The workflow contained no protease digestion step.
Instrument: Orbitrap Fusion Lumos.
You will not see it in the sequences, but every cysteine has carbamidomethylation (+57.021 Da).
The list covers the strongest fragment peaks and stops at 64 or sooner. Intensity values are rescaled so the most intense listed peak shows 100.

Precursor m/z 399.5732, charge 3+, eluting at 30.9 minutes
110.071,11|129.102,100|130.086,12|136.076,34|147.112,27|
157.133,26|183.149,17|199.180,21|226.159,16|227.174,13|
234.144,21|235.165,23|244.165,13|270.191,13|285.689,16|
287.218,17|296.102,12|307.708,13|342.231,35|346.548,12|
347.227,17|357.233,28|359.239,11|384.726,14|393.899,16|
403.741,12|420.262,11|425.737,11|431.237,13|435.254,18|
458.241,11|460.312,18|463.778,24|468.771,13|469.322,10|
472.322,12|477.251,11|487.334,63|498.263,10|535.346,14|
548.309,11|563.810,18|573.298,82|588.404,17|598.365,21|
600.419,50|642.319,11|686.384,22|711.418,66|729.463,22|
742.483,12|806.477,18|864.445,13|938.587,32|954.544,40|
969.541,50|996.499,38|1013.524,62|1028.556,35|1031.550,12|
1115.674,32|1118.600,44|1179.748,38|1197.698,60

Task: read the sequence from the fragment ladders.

Neutral mass 1195.698 Da (precursor m/z 399.5732, 3+).

y ions read from the C-terminal end; the starting point is water plus a proton (19.018):
y1 147.112: +128.094 = K
y2 234.144: +87.032 = S
y3 347.227: +113.083 = L/I
y4 460.312: +113.085 = L/I
y5 588.404: +128.092 = K
y7 806.477: +218.073 = tentatively A + M(+15.99), or M + S, order unknown
y8 969.541: +163.064 = Y
MH+ minus the last y ion: 227.16 = tentatively K + V, order unknown

From these steps alone: (227.16 Da)Y(218.073 Da)KLLSK. Leu and Ile weigh the same, so both are written L.

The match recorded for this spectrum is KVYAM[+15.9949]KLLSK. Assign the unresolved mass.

- KV: calculated 227.163, observed 227.16
- AM[+15.9949]: calculated 218.073, observed 218.073
The whole peptide comes to 1195.700 Da, against 1195.698 measured.

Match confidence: 0.99
Labelled peaks: 129.102: y1-H2O | 969.541: y8 | 136.076: immonium Y | 147.112: y1 | 234.144: y2 | 460.312: y4 | 806.477: y7 | 347.227: y3 | 588.404: y5 | 393.899: precursor-NH3(3+) | 742.483: y7-CH4SO | 403.741: y7(2+) | 130.086: y1-NH3